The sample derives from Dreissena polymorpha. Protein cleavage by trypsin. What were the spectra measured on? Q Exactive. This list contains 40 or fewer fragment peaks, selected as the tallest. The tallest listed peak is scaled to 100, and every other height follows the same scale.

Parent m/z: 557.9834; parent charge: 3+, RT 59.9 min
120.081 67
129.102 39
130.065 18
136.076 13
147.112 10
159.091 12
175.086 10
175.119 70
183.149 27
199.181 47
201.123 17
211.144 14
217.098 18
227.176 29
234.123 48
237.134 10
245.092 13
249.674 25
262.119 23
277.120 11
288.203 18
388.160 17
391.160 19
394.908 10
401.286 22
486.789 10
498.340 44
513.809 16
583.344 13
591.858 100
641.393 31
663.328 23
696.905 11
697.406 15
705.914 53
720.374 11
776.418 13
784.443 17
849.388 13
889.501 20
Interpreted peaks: y1 +R = 175.12, y7^2+ = 486.79, y9^2+ +PI = 591.86, y10^2+ +V = 641.39, y11^2+ +E = 705.91, b2 +NF = 262.12, b3 +E = 391.16, y9-17^2+ = 583.34, y11-18^2+ = 696.91, y11-17^2+ = 697.41, b2-17 = 245.09, a2 = 234.12, int. PI-28 = 183.15, int. PI = 211.14, int. FE = 277.12, imm. F = 120.08, imm. W = 159.09
Likeliest peptide: NFEVPIKEWVVRR
P(correct): 90%
Molecular formula: C78H122N22O19
Precursor error: +1.6 ppm
Matched intensity: 54%
Cleavages seen: 5 of 12
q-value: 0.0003
Species: Dreissena polymorpha
Neutral mass: 1670.928 Da